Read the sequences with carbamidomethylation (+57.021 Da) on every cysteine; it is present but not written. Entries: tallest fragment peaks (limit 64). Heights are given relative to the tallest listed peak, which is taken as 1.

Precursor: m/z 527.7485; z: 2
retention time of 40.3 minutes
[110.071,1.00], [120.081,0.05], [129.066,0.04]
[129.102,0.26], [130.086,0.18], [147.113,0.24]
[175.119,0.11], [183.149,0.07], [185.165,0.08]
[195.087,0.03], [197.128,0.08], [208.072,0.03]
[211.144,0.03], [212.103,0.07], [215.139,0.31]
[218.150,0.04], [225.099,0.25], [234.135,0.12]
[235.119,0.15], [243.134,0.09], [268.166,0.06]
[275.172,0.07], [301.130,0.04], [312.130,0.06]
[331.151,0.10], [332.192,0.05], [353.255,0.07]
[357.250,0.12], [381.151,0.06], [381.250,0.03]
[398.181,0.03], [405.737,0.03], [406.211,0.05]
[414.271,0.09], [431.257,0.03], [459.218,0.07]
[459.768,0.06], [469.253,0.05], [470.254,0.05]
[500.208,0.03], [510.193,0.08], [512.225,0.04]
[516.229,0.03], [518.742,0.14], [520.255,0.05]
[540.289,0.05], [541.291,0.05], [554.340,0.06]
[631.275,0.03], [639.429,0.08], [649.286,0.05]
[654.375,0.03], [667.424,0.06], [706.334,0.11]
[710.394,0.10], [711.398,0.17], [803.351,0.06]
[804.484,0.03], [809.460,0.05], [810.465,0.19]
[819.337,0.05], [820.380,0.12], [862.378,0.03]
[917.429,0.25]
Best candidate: HPNWNMGAK
How sure: almost certain
Mods: none
Calculated mass: 1053.4814 Da
Mass error: +1.0 ppm
Share of listed intensity explained: 52%
Cleavages seen: 8 of 8
Protein's organism: Dehalobacter restrictus
Explained peaks:
110.071  H immonium
129.066  GA internal
129.102  y1-H2O
130.086  y1-NH3
147.113  y1
212.103  PN internal
218.150  y2
235.119  b2
275.172  y3
301.130  NW internal
331.151  b3-H2O
398.181  PNW internal
406.211  y4
459.218  y8++
512.225  PNWN internal
518.742  precursor-H2O++
520.255  y5
631.275  b5-H2O
649.286  b5
706.334  y6
803.351  y7-NH3
819.337  b7-H2O
820.380  y7
917.429  y8
Likely co-fragmented peptide: EIVGLAHGQK/2 at m/z 526.30, with b2 243.134, y3 332.192, y4 469.253, y5 540.289, y7 710.394, y8 809.460

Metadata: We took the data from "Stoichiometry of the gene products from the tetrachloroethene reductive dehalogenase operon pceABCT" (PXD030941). Species: Dehalobacter restrictus. Sonication lysis, ultracentrifugation into soluble and membrane fractions, RapiGest, reduction/alkylation, Trypsin/LysC digestion, C18 stage tip; nanoLC C18 150 min gradient on Orbitrap Exploris 480, DDA top10 HCD. Enzyme: trypsin. Peptides were fragmented with HCD and the spectra were recorded on Orbitrap Exploris 480.